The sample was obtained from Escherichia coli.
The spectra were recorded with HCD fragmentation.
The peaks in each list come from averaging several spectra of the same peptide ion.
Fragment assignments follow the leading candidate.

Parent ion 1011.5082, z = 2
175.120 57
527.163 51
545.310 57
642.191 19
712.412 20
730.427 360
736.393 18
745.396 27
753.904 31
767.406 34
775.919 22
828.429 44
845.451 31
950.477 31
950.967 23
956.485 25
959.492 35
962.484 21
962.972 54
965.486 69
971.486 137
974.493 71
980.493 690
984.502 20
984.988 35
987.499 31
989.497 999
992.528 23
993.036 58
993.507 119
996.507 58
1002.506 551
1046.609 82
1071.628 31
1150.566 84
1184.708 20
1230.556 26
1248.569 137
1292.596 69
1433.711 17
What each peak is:
mz,ion
175.12,y1
545.31,y5
730.43,y7
845.45,y8
1071.63,y10
1184.71,y11
1292.60,b12
712.41,y7-H2O
828.43,y8-NH3
974.49,y18-NH3++
1002.51,precursor-H2O++
Likeliest peptide: GMGPENTLILIDGKPVSSR + a potassium ion in place of a proton (+37.956 Da) (site open) - probable